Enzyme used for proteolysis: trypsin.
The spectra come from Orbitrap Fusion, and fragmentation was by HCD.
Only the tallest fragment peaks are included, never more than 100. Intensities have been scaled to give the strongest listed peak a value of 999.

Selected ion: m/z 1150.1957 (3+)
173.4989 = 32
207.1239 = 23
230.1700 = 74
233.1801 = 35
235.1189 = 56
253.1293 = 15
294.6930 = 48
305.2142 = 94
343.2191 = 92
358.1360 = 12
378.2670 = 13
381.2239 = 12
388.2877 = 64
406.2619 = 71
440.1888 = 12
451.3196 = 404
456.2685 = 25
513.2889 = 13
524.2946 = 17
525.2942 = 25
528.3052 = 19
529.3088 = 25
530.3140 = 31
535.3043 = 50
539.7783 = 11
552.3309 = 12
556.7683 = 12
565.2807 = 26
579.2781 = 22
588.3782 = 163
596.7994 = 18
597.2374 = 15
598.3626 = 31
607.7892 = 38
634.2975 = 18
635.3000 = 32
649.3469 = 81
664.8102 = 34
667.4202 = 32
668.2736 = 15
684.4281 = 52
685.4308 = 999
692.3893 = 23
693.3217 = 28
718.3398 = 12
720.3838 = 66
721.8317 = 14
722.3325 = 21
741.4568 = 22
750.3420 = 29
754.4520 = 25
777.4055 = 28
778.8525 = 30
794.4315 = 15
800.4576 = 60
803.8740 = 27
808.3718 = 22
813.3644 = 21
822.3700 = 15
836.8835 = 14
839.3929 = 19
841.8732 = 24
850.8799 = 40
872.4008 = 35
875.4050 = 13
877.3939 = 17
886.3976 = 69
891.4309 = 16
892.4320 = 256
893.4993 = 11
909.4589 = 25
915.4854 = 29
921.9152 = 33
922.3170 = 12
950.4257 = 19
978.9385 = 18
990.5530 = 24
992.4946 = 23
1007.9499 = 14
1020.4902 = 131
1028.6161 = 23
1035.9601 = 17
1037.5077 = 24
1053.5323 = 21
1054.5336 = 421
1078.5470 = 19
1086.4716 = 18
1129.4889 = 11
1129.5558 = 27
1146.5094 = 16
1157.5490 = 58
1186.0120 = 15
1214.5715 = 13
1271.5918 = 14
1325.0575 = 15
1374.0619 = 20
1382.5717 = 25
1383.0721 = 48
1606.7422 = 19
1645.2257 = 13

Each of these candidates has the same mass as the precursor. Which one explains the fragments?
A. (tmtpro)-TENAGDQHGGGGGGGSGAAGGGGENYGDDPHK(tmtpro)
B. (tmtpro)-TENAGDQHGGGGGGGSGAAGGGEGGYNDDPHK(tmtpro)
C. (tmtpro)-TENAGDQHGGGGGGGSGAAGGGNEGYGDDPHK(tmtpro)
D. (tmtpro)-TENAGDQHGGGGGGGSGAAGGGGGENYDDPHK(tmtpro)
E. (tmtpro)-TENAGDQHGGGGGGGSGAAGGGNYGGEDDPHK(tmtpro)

Selected: D, (tmtpro)-TENAGDQHGGGGGGGSGAAGGGGGENYDDPHK(tmtpro).

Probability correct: 99%
Peak assignments:
451.3196 → y1
588.3782 → y2
294.6930 → y2^2+
685.4308 → y3
343.2191 → y3^2+
800.4576 → y4
915.4854 → y5
1078.5470 → y6
539.7783 → y6^2+
596.7994 → y7^2+
718.3398 → y10^2+
1606.7422 → y13
803.8740 → y13^2+
839.3929 → y14^2+
1146.5094 → y24^2+
406.2619 → b1
535.3043 → b2
649.3469 → b3
720.3838 → b4
777.4055 → b5
892.4320 → b6
1020.4902 → b7
1157.5490 → b8
579.2781 → b8^2+
1214.5715 → b9
607.7892 → b9^2+
1271.5918 → b10
664.8102 → b11^2+
693.3217 → b12^2+
721.8317 → b13^2+
750.3420 → b14^2+
778.8525 → b15^2+
822.3700 → b16^2+
850.8799 → b17^2+
886.3976 → b18^2+
921.9152 → b19^2+
950.4257 → b20^2+
978.9385 → b21^2+
1035.9601 → b23^2+
1186.0120 → b26^2+
1325.0575 → b28^2+
1382.5717 → b29^2+
667.4202 → y3-H2O
875.4050 → b6-NH3
813.3644 → b16-H2O^2+
841.8732 → b17-H2O^2+
877.3939 → b18-H2O^2+
1374.0619 → b29-NH3^2+
378.2670 → a1
692.3893 → a4
992.4946 → a7
1129.5558 → a8
207.1239 → internal PH-CO
235.1189 → internal PH
358.1360 → internal NAGD
305.2142 → whole tag
722.3325 → b13^2+ 13C
1383.0721 → b29^2+ 13C